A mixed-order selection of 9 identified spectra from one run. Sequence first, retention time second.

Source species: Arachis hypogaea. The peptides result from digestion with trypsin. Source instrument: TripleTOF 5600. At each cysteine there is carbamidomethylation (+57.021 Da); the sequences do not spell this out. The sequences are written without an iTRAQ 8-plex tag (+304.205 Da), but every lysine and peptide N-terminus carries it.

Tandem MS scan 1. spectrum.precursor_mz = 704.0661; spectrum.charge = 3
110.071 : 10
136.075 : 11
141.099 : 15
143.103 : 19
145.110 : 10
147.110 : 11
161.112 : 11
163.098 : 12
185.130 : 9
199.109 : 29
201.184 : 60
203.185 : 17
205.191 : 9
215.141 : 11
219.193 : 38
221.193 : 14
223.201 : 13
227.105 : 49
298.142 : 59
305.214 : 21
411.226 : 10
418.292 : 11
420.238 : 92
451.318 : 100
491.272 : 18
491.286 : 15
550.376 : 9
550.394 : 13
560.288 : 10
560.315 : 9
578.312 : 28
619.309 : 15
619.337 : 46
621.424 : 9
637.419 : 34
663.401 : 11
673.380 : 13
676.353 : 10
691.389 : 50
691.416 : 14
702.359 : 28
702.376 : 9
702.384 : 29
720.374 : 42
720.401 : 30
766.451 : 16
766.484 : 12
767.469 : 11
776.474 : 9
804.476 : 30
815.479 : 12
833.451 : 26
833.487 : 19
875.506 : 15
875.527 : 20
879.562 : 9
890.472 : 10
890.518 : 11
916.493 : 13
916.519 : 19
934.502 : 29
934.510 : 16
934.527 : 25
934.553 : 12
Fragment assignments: [(298.142, "int(PEA)"), (305.214, "intact tag"), (411.226, "int(PEAL)"), (420.238, "b1"), (451.318, "y1"), (491.272, "b2"), (550.394, "y2"), (619.337, "b3"), (637.419, "y3"), (702.376, "b4-H2O"), (720.374, "b4"), (766.451, "y4"), (833.451, "b5"), (879.562, "y5"), (916.493, "b6-H2O"), (934.510, "b6")]
Peptide call: DAQTITPEALESVK 99%
tR = 22.5 min

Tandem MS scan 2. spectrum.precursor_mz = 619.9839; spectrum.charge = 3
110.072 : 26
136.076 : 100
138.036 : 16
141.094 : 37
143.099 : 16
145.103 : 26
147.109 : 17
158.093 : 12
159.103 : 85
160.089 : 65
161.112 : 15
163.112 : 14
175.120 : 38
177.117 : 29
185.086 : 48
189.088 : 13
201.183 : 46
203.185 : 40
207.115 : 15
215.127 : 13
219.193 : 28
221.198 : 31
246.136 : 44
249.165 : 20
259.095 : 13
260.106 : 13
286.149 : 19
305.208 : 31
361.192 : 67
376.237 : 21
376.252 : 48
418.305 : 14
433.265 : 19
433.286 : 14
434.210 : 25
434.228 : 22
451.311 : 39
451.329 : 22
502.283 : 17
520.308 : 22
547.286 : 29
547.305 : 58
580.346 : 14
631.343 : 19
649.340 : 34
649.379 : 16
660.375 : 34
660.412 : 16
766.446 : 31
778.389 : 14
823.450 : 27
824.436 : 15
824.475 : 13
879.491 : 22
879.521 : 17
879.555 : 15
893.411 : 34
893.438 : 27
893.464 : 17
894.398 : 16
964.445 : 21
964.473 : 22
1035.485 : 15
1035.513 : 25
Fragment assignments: [(136.076, "Y immonium"), (158.093, "y1-NH3"), (175.120, "y1"), (286.149, "y2-NH3"), (305.208, "intact tag"), (376.252, "b1"), (433.265, "b2"), (434.210, "y3"), (502.283, "b3-H2O"), (520.308, "b3"), (547.305, "y4"), (631.343, "b4-H2O"), (649.340, "b4"), (660.375, "y5"), (778.389, "b5"), (823.450, "y6"), (893.411, "b6"), (964.445, "b7"), (1035.485, "b8")]
Peptide call: AGSEEDAAYILMQR 99%
tR = 27.5 min

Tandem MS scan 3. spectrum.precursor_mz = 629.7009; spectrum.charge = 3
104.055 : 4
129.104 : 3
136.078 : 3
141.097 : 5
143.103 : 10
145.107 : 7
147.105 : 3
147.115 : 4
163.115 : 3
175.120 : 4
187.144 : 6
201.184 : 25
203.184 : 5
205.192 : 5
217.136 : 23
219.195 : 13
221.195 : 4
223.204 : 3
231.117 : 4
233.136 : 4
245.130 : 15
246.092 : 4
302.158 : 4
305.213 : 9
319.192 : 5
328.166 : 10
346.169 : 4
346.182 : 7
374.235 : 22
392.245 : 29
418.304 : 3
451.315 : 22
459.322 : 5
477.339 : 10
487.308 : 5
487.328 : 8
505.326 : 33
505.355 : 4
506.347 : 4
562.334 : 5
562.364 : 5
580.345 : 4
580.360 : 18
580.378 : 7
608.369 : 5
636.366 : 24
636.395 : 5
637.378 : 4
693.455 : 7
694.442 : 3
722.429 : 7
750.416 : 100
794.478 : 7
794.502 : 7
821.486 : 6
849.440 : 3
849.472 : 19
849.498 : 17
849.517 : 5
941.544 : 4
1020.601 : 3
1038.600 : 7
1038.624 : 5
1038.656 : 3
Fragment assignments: [(104.055, "M immonium"), (217.136, "int(LM-CO)"), (245.130, "int(LM)"), (246.092, "int(MN)"), (305.213, "intact tag"), (392.245, "b1"), (451.315, "y1"), (477.339, "a2"), (505.326, "b2"), (580.360, "y2"), (608.369, "a3"), (636.366, "b3"), (693.455, "y3"), (750.416, "b4"), (794.502, "y4"), (821.486, "a5"), (849.472, "b5"), (941.544, "y5"), (1020.601, "y6-H2O"), (1038.624, "y6")]
Peptide call: SLMNVPFTLEK 99%
tR = 34.5 min

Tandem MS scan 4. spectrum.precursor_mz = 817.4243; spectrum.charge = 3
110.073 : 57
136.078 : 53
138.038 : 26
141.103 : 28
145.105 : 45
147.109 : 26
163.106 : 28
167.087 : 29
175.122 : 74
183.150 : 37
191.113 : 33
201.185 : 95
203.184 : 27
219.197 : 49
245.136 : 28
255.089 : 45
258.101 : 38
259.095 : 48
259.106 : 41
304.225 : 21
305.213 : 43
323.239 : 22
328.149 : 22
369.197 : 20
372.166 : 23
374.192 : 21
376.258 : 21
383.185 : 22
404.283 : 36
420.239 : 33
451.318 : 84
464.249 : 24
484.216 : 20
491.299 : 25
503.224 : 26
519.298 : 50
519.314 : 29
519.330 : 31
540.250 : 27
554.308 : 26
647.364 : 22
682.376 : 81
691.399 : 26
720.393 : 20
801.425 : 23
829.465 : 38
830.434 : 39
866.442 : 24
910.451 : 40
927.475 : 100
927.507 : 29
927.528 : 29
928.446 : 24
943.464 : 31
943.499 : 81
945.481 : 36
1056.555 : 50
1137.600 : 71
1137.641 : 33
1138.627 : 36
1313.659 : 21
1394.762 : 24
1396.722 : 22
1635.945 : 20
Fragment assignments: [(110.073, "H immonium"), (136.078, "Y immonium"), (175.122, "y1"), (305.213, "intact tag"), (404.283, "b1"), (519.314, "b2"), (554.308, "y4"), (682.376, "b3"), (910.451, "y7-NH3"), (927.475, "y7"), (943.499, "b5"), (1137.600, "y9"), (1313.659, "b8")]
Peptide call: VDYFNLPCPIPFEELHR 99%
tR = 48.2 min

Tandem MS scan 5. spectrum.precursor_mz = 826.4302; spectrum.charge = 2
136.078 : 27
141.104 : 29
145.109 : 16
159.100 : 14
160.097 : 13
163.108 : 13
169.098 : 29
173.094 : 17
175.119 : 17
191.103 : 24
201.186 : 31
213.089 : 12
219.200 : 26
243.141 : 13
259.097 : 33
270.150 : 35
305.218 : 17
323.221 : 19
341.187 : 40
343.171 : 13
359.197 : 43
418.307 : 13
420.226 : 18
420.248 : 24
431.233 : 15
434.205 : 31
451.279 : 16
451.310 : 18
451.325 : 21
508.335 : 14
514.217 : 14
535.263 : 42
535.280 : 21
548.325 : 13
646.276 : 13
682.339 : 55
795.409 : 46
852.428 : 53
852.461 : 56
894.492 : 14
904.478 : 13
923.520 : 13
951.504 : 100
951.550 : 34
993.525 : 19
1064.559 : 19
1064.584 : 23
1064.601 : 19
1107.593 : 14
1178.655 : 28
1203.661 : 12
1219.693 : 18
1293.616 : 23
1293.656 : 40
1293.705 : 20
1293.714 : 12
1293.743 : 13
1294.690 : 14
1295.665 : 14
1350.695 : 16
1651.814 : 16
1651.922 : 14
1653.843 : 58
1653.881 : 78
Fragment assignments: [(173.094, "y2-H2O"), (191.103, "y2"), (341.187, "y4-H2O"), (359.197, "y4"), (535.263, "b2"), (682.339, "b3"), (795.409, "b4"), (852.428, "b5"), (951.504, "b6"), (1064.601, "b7"), (1178.655, "b8"), (1293.656, "b9")]
Peptide call: DDFLGVINDPATA 99%
tR = 41.2 min

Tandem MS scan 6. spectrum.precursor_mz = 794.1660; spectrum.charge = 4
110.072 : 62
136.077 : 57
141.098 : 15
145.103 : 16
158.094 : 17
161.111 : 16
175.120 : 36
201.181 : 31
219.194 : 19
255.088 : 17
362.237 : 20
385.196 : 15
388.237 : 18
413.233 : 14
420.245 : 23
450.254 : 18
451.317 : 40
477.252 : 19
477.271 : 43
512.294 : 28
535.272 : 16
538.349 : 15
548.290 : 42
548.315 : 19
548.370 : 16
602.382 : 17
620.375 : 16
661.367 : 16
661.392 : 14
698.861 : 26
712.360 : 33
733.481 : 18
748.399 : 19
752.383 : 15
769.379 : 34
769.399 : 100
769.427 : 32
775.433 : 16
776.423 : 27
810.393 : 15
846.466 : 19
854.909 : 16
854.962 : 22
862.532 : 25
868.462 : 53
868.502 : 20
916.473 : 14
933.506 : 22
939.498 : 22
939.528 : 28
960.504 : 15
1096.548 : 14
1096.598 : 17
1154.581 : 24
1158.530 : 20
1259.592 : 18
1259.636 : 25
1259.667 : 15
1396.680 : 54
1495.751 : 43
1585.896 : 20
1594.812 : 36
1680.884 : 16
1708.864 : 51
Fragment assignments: [(110.072, "H immonium"), (136.077, "Y immonium"), (158.094, "y1-NH3"), (175.120, "y1"), (362.237, "b1"), (385.196, "y7(2+)"), (413.233, "y3"), (477.252, "b2"), (512.294, "y4"), (548.290, "b3"), (661.392, "b4"), (712.360, "y6"), (752.383, "y7-NH3"), (769.399, "y7"), (775.433, "b5"), (846.466, "b6"), (868.462, "y8"), (916.473, "b7-NH3"), (933.506, "b7"), (939.498, "y9"), (1096.548, "b8"), (1154.581, "y11"), (1259.636, "b9"), (1396.680, "b10"), (1495.751, "b11"), (1594.812, "b12"), (1708.864, "b13")]
Peptide call: GDALNASYYHVVNPLTNTAVGAEVTHR 99%
tR = 30.4 min

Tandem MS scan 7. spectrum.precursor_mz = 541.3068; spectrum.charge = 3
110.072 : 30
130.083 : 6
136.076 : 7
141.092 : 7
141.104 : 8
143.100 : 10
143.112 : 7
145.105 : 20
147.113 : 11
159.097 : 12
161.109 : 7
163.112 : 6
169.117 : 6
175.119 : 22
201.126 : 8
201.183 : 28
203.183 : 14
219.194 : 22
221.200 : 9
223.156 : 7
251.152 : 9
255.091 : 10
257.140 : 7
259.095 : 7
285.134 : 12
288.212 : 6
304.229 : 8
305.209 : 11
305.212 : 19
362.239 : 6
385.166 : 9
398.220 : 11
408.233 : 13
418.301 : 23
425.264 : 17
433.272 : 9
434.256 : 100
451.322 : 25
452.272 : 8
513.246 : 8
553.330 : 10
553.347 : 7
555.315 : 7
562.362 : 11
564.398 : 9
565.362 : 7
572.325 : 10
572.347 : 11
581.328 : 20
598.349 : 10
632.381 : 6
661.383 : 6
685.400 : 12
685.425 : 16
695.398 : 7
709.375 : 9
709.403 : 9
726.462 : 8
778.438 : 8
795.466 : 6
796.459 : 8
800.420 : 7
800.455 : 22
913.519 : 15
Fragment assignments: [(110.072, "H immonium"), (175.119, "y1"), (305.212, "intact tag"), (398.220, "int(LFH)"), (408.233, "y3-NH3"), (425.264, "y3"), (434.256, "b1"), (513.246, "int(DLFH)"), (553.330, "a2"), (555.315, "y4-NH3"), (572.325, "y4"), (581.328, "b2"), (685.425, "y5"), (709.375, "b3"), (800.455, "y6"), (913.519, "y7")]
Peptide call: EFQLDLFHLR 99%
tR = 39.1 min

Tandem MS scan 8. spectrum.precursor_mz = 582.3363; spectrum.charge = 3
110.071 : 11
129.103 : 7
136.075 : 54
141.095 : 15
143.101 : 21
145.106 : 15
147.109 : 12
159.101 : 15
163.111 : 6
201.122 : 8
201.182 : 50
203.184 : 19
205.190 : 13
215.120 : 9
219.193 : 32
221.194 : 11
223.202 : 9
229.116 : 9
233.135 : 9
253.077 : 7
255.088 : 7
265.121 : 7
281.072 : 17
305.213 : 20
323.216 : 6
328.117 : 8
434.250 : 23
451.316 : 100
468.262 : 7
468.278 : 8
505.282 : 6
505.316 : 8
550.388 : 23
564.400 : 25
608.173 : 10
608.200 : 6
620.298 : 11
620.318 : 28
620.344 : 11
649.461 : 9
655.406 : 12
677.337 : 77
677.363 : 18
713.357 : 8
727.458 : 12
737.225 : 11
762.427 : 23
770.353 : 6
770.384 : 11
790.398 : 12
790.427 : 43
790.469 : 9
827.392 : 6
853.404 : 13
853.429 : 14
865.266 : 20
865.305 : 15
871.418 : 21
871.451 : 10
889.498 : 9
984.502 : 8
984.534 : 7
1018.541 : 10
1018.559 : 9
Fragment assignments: [(136.075, "Y immonium"), (305.213, "intact tag"), (434.250, "b1"), (451.316, "y1"), (564.400, "y2"), (620.318, "b3"), (677.337, "b4"), (727.458, "y3"), (762.427, "a5"), (790.427, "b5"), (889.498, "b6"), (1018.541, "b7")]
Peptide call: EADGIVEYLK 99%
tR = 28.3 min

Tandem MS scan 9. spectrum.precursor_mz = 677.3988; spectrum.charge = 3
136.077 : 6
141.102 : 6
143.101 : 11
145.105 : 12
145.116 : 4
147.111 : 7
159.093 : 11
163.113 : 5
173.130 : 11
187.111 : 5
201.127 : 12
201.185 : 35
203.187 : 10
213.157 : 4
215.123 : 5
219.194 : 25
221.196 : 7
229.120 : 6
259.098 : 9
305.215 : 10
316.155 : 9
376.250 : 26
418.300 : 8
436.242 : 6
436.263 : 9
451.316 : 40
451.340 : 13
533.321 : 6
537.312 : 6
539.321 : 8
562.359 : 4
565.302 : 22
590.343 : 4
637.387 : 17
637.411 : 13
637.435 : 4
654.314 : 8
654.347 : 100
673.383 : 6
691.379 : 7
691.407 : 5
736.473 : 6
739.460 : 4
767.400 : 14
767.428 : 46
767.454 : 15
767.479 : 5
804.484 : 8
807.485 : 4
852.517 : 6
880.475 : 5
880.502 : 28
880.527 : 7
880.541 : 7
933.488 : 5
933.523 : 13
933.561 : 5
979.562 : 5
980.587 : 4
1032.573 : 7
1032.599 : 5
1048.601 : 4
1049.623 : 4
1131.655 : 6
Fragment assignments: [(136.077, "Y immonium"), (159.093, "W immonium"), (229.120, "int(DI)"), (305.215, "intact tag"), (376.250, "b1"), (451.316, "y1"), (539.321, "b2"), (637.387, "y2"), (654.347, "b3"), (736.473, "y3"), (767.428, "b4"), (852.517, "a5"), (880.502, "b5"), (979.562, "b6"), (1048.601, "b7-H2O")]
Peptide call: AYDIIVSLDVWK 99%
tR = 57.0 min